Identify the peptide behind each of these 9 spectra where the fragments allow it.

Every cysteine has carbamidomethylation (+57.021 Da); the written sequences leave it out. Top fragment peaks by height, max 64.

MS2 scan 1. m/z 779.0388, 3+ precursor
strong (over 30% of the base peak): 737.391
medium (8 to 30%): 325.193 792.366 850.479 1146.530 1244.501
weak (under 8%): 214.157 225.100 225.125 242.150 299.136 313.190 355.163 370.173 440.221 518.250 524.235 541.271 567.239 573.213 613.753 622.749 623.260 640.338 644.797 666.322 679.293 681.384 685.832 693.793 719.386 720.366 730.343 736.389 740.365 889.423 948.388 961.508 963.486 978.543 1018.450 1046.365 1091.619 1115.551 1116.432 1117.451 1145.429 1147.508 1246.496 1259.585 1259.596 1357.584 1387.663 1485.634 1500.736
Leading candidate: VVNTDHGS[Phospho]PEQLQIPVTDSGR[Label:13C(6)]
Confidence: 98%
Calculated mass: 2334.0948 Da
Share of listed intensity explained: 84%
Source protein: Splicing regulator SDE2 (SDE2, Q6IQ49)
Peak labels: 325.193 is y3; 440.221 is y4; 541.271 is y5; 640.338 is y6; 737.391 is y7; 850.479 is y8; 978.543 is y9; 1091.619 is y10; 313.190 is b3; 666.322 is b6; 1116.432 is b10; 1244.501 is b11; 622.749 is b11^2+; 1357.584 is b12; 679.293 is b12^2+; 1485.634 is b13; 524.235 is y5-NH3; 719.386 is y7-H2O; 720.366 is y7-NH3; 961.508 is y9-NH3; 792.366 is b8-H3PO4; 889.423 is b9-H3PO4; 1018.450 is b10-H3PO4; 1146.530 is b11-H3PO4; 613.753 is b11-H2O^2+; 1259.596 is b12-H3PO4; 1387.663 is b13-H3PO4; 1500.736 is b14-H3PO4; 214.157 is QL-CO internal; 242.150 is QL internal; 355.163 is PEQ internal

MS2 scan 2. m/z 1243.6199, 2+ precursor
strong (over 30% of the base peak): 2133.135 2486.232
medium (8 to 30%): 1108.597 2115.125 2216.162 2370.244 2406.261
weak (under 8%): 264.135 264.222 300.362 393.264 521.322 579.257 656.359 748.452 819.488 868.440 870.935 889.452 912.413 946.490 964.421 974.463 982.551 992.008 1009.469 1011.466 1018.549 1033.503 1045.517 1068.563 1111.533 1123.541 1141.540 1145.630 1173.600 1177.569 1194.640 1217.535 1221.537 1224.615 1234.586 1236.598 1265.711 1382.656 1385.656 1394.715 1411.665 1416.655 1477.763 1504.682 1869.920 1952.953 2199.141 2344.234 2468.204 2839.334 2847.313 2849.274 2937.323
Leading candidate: ATT[Phospho]PPNQGR[Label:13C(6)]PDSPVYANLQELK[Label:2H(4)]
Confidence: 98%
Calculated mass: 2485.2248 Da
Share of listed intensity explained: 66%
Source protein: Rho GTPase-activating protein 12 (ARHGAP12, Q8IWW6)
Peak labels: 264.222 is y2; 393.264 is y3; 521.322 is y4; 748.452 is y6; 819.488 is y7; 982.551 is y8; 1265.711 is y11; 1018.549 is y18^2+; 2133.135 is y19; 1009.469 is b9; 1221.537 is b11; 1504.682 is b14; 2115.125 is y19-H2O; 2216.162 is y20-H3PO4; 1108.597 is y20-H3PO4^2+; 974.463 is b18-H2O^2+; 1194.640 is precursor-H3PO4^2+; 2486.232 is precursor; 656.359 is PPNQGR[Label:13C(6)] internal

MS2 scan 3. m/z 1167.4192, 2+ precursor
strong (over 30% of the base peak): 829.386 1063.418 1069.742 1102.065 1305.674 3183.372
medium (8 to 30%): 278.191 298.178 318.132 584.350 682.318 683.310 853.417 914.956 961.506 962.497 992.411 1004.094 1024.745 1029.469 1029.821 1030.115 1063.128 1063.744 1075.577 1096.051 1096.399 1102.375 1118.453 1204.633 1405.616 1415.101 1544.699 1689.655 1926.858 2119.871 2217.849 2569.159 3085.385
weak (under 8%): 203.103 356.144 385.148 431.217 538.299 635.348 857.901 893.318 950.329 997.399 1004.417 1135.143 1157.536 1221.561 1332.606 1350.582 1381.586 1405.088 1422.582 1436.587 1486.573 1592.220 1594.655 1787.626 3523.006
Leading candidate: STEIS[Phospho]SET[Phospho]GS[Phospho]DFSMFEALR
Confidence: 25%
Could also be: STEISS[Phospho]ET[Phospho]GS[Phospho]DFSMFEALR (confidence 15%); something unlisted (confidence 60%)
Peak labels (top candidate): 635.348 is y5; 853.417 is y7; 318.132 is b3; 431.217 is b4; 1422.582 is y12-H3PO4; 1118.453 is precursor-H3PO4^2+

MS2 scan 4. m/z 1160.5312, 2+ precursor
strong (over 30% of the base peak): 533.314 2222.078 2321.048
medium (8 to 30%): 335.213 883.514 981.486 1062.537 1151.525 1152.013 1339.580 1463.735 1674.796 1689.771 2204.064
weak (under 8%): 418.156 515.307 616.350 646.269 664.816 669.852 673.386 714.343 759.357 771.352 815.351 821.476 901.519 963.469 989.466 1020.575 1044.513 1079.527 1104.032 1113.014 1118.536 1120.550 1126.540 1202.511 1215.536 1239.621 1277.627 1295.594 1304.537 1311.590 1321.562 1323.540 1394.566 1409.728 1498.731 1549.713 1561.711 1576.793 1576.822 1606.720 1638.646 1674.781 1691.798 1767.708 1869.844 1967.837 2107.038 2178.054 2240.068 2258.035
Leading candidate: DTSGGIDLGEEQHPLGT[Phospho]PTPGR[Label:13C(6)]
Confidence: 90%
Calculated mass: 2319.0476 Da
Share of listed intensity explained: 46%
Source protein: Bromodomain adjacent to zinc finger domain protein 2B (BAZ2B, Q9UIF8)
Peak labels: 335.213 is y3; 533.314 is y5; 771.352 is y7; 981.486 is y9; 1118.536 is y10; 1561.711 is y14; 1674.796 is y15; 418.156 is b5; 646.269 is b7; 759.357 is b8; 1202.511 is b12; 1339.580 is b13; 1549.713 is b15; 1606.720 is b16; 515.307 is y5-H2O; 616.350 is y6-H3PO4; 883.514 is y9-H3PO4; 963.469 is y9-H2O; 1020.575 is y10-H3PO4; 1463.735 is y14-H3PO4; 1576.822 is y15-H3PO4; 2107.038 is y21-H3PO4; 1321.562 is b13-H2O; 1689.771 is b17-H3PO4; 1967.837 is b19-H2O; 1311.590 is a13; 1151.525 is precursor-H2O^2+; 1152.013 is precursor-NH3^2+

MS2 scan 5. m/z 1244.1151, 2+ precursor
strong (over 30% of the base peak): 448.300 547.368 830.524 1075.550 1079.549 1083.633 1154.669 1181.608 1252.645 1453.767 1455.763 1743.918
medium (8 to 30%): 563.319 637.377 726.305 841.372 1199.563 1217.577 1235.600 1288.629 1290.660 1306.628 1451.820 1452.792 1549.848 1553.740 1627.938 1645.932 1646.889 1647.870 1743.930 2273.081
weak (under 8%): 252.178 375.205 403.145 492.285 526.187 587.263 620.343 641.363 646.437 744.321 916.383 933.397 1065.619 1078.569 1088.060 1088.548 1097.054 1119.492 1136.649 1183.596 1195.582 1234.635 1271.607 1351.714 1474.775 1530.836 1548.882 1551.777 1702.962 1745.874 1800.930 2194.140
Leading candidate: LSEGEGNGPPPTVAPSS[Phospho]PSVVPVAR[Label:13C(6)]
Confidence: 85%
Could also be: LSEGEGNGPPPTVAPS[Phospho]SPSVVPVAR[Label:13C(6)] (confidence 10%)
Calculated mass: 2486.2150 Da
Share of listed intensity explained: 59%
Source protein: TBC1 domain family member 2B (TBC1D2B, Q9UPU7)
Peak labels (top candidate): 252.178 is y2; 448.300 is y4; 547.368 is y5; 646.437 is y6; 830.524 is y8; 1181.608 is y11; 1252.645 is y12; 1351.714 is y13; 1743.918 is y17; 1800.930 is y18; 1079.549 is y22^2+; 744.321 is b8; 841.372 is b9; 1235.600 is b13; 1306.628 is b14; 1083.633 is y11-H3PO4; 1154.669 is y12-H3PO4; 1234.635 is y12-H2O; 1548.882 is y16-H3PO4; 1645.932 is y17-H3PO4; 1702.962 is y18-H3PO4; 726.305 is b8-H2O; 1119.492 is b12-NH3; 1217.577 is b13-H2O; 1288.629 is b14-H2O; 403.145 is SEGE internal; 492.285 is PPPTV internal; 563.319 is PPPTVA internal

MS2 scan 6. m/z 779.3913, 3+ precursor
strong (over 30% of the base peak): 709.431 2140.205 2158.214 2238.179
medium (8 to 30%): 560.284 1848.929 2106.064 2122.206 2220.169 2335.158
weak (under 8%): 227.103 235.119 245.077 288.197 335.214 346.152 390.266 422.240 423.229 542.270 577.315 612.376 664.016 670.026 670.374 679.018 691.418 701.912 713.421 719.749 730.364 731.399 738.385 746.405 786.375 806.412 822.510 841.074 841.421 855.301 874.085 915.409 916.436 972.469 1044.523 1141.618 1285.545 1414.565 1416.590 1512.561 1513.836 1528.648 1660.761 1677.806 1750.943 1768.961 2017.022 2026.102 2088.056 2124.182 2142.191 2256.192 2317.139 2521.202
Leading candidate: R[Label:13C(6)]DLAFEVPER[Label:13C(6)]GS[Phospho]R[Label:13C(6)]PAS[Phospho]PAAK[Label:2H(4)]
Confidence: 90%
Calculated mass: 2335.1523 Da
Share of listed intensity explained: 8%
Source protein: KAT8 regulatory NSL complex subunit 3 (KANSL3, Q9P2N6)
Peak labels: 390.266 is y4; 738.385 is b6; 806.412 is b13^2+; 1513.836 is b13-H3PO4; 1848.929 is b16-H3PO4; 2017.022 is b18-H3PO4; 2088.056 is b19-H3PO4; 1044.523 is b19-H3PO4^2+

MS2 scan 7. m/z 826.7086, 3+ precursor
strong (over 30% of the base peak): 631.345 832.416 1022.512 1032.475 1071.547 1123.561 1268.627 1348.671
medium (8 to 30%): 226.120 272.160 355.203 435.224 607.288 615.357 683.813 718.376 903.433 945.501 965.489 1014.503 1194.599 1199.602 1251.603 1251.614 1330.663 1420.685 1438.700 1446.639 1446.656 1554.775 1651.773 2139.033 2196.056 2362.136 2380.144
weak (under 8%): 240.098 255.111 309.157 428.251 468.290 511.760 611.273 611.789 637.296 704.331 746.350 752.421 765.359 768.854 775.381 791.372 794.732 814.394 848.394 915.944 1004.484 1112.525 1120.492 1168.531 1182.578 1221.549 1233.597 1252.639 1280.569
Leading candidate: SPGPGPGPGAGAEPGATGGS[Phospho]SHFISSR[Label:13C(6)]
Confidence: 50%
Could also be: SPGPGPGPGAGAEPGATGGSS[Phospho]HFISSR[Label:13C(6)] (confidence 45%)
Source protein: ATPase family AAA domain-containing protein 2B (ATAD2B, Q9ULI0)
Peak labels (top candidate): 355.203 is y3; 468.290 is y4; 615.357 is y5; 752.421 is y6; 1120.492 is y10; 1221.549 is y11; 611.273 is y11^2+; 1446.639 is y14; 704.331 is b9; 775.381 is b10; 903.433 is b12; 1032.475 is b13; 965.489 is y9-H3PO4; 1022.512 is y10-H3PO4; 511.760 is y10-H3PO4^2+; 1123.561 is y11-H3PO4; 1194.599 is y12-H3PO4; 1251.614 is y13-H3PO4; 1348.671 is y14-H3PO4; 915.944 is y20-H3PO4^2+; 2139.033 is y24-H3PO4; 2196.056 is y25-H3PO4; 814.394 is b11-H2O; 1168.531 is b15-H2O; 1004.484 is a13; 226.120 is PGA internal; 309.157 is PGPG internal; 435.224 is FISS internal

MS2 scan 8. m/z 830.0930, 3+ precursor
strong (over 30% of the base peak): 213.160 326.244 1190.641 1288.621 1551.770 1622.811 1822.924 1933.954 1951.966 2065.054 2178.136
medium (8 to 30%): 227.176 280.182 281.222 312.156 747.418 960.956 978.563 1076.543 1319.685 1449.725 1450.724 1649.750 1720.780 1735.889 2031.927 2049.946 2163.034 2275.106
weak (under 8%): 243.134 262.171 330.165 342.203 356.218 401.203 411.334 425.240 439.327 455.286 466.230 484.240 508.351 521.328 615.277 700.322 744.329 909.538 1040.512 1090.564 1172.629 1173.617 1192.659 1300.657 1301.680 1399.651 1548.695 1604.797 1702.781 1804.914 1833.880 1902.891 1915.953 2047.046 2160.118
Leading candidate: VLLIESLATMEPDS[Phospho]R[Label:13C(6)]PELQEK[Label:2H(4)]
Confidence: 99%
Calculated mass: 2487.2577 Da
Share of listed intensity explained: 84%
Source protein: Proteasome adapter and scaffold protein ECM29 (ECPAS, Q5VYK3)
Peak labels: 280.182 is y2; 521.328 is y4; 747.418 is y6; 909.538 is y7; 1076.543 is y8; 1288.621 is y10; 1548.695 is y12; 1649.750 is y13; 1720.780 is y14; 1833.880 is y15; 960.956 is y16^2+; 2049.946 is y17; 2163.034 is y18; 213.160 is b2; 326.244 is b3; 439.327 is b4; 262.171 is y2-H2O; 978.563 is y8-H3PO4; 1190.641 is y10-H3PO4; 1319.685 is y11-H3PO4; 1399.651 is y11-H2O; 700.322 is y11-H2O^2+; 1450.724 is y12-H3PO4; 1551.770 is y13-H3PO4; 1622.811 is y14-H3PO4; 1702.781 is y14-H2O; 1735.889 is y15-H3PO4; 1822.924 is y16-H3PO4; 1902.891 is y16-H2O; 1951.966 is y17-H3PO4; 2031.927 is y17-H2O; 2065.054 is y18-H3PO4; 2178.136 is y19-H3PO4; 411.334 is a4; 227.176 is LL internal; 243.134 is IE internal; 312.156 is IES-H2O internal; 330.165 is IES internal; 356.218 is LIE internal; 401.203 is ESLA internal

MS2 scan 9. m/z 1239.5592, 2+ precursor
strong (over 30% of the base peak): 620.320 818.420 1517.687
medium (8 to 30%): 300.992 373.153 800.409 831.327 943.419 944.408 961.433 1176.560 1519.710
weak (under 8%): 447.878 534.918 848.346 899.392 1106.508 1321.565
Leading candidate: EFNLDDNIPEDDSGVPTPEDAGK[Label:2H(4)]
Confidence: 60%
Could also be: something unlisted (confidence 40%)
Peak labels: 620.320 is y6; 818.420 is y8; 1176.560 is y12; 1517.687 is y15; 848.346 is b7; 961.433 is b8; 800.409 is y8-H2O; 373.153 is b3-H2O; 831.327 is b7-NH3; 943.419 is b8-H2O; 944.408 is b8-NH3

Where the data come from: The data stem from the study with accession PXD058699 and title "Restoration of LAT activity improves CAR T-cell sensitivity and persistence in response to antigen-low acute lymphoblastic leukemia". This sample is of Homo sapiens origin. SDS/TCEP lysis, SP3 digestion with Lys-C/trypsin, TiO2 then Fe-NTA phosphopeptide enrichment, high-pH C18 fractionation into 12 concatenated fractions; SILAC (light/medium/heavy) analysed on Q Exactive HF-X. Proteins were cut into peptides with trypsin. Which instrument? Q Exactive HF-X. Where isotope peaks gave a fragment's charge, it was converted to its singly charged m/z.